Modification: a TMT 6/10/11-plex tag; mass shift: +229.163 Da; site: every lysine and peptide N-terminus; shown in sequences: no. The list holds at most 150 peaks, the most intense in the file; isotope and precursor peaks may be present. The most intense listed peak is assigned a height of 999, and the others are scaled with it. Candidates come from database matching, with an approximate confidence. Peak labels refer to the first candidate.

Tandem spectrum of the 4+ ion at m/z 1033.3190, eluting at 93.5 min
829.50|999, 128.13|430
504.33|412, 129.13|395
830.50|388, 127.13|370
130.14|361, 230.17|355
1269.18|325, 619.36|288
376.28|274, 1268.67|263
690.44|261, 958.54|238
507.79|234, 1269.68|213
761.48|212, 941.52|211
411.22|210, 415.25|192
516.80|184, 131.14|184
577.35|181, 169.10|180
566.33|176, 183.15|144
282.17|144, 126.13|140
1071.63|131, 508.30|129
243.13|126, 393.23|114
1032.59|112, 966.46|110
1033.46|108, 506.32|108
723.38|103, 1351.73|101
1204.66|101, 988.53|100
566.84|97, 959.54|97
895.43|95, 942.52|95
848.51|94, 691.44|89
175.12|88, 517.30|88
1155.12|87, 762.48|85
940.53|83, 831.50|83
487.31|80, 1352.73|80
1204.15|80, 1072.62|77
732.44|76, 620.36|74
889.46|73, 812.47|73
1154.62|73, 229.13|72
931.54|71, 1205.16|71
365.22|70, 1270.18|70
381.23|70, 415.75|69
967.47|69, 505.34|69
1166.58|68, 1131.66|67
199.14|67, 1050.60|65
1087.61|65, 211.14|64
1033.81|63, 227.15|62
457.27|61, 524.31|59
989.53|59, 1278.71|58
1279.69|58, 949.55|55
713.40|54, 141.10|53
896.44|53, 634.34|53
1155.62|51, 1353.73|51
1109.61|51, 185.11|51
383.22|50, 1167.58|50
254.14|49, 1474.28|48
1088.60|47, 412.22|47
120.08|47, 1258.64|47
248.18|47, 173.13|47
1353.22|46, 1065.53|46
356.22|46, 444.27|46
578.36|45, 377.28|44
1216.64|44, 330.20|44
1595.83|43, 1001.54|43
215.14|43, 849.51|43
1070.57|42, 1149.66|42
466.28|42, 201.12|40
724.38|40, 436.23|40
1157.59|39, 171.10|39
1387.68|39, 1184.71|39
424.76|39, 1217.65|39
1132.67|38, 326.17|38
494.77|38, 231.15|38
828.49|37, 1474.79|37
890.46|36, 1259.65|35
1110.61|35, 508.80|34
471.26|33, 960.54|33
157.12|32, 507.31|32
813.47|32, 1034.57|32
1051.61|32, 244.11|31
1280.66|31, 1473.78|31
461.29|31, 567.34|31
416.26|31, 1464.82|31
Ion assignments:
829.50,y5
128.13,reporter
504.33,y2
129.13,reporter
830.50,y5 M+1
127.13,reporter
130.14,reporter
230.17,tag ion
1269.18,b19^2+ M+1
619.36,y3
376.28,y1
1268.67,b19^2+
690.44,b4
958.54,y6
1269.68,b19^2+ M+2
761.48,b5
941.52,y6-17
411.22,internal-EPAL
415.25,y5^2+
131.14,reporter
577.35,b3
169.10,internal-PA
126.13,reporter
1071.63,y7
243.13,internal-LE
506.32,b2
1204.66,b18^2+ M+1
959.54,y6 M+1
942.52,y6-17 M+1
848.51,b6
691.44,b4 M+1
1155.12,b17^2+ M+1
762.48,b5 M+1
940.53,y6-18
831.50,y5 M+2
487.31,y2-17
1204.15,b18^2+
1072.62,y7 M+1
620.36,y3 M+1
812.47,y5-17
1154.62,b17^2+
931.54,b7-18
1205.16,b18^2+ M+2
1270.18,b19^2+ M+3
415.75,y5^2+ M+1
505.34,y2 M+1
1131.66,b9-18
1050.60,b8
524.31,internal-PALEL
1278.71,b10
713.40,internal-EPEK
141.10,internal-PA-28
1155.62,b17^2+ M+2
1474.28,b23^2+ M+1
412.22,internal-EPAL M+1
356.22,internal-LEL
578.36,b3 M+1
377.28,y1 M+1
1595.83,b13
215.14,internal-LE-28
849.51,b6 M+1
1149.66,b9
1184.71,y8
1132.67,b9-18 M+1
326.17,internal-VEP
1474.79,b23^2+ M+2
471.26,y6-17^2+
960.54,y6 M+2
813.47,y5-17 M+1
1051.61,b8 M+1
1473.78,b23^2+
416.26,y5^2+ M+2
Proposed sequence: YIAIASTTVETSEPEKEVEPALELLEPIDQK
Match confidence: almost certain
Lower-ranked matches: -
Elemental formula: C177[13C]12H308N37[15N]3O61; Theoretical neutral mass: 4129.2542 Da; Mass error: -1.8 ppm; Matched intensity: 67%; Source protein: Rab GDP dissociation inhibitor (GDI1, A0A3Q2HND7); Position in protein: 476-506; Observed mass: 4129.247 Da; Stretches of unproven order: Y1-I2, T11-E13, P14-E17, P20-E23, P27-I28

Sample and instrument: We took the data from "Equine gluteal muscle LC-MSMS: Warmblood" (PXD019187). Organism(s): Equus caballus. Experimental condition: strain: Warmblood; material: gluteus medius muscle; mixed groups: myofibrillar myopathy and control horses in one TMT10 set; extract: RIPA buffer protein extract, tryptic peptides. The protein sample was treated with trypsin for digestion. Mass spectrometer used: Q Exactive HF.